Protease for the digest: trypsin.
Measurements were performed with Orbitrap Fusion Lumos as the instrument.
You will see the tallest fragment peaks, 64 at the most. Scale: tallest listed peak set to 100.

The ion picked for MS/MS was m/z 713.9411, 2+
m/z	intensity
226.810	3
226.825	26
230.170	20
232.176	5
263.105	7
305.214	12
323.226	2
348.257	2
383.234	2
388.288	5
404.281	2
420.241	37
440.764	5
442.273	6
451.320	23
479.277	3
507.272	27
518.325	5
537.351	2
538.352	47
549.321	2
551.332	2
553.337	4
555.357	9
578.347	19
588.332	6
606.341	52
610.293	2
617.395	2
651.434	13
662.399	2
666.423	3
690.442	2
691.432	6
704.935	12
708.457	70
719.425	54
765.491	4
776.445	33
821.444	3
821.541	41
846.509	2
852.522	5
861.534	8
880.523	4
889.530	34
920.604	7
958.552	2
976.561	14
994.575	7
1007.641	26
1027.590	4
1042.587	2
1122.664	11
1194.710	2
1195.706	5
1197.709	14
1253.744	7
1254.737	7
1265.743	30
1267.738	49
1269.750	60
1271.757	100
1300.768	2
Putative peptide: (+304.21)-DSVIGLSK(+304.21)
Certainty: firm, 99%
Mods: a TMTpro tag on the N-terminus and a TMTpro tag on K8; Chemical formula: C51[13C]14H113N11[15N]4O19; Calculated mass: 1425.8688 Da; Explained intensity: 56%; Cleavages seen: 7 of 7; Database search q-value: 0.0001; Neutral mass: 1425.868 Da; Order taken from the database: none
Explained peaks:
y4: 708.457
b4: 719.425
b3: 606.341
y2: 538.352
y5: 821.541
b1: 420.241
b6: 889.530
b5: 776.445
b2: 507.272
y7: 1007.641
y1: 451.320
a3: 578.347
b7: 976.561
y3: 651.434
precursor-H2O^2: 704.935
tag ion: 305.214
a6: 861.534
y6: 920.604
y4-NH3: 691.432
b3-H2O: 588.332
a2: 479.277
b7-H2O: 958.552
y4-H2O: 690.442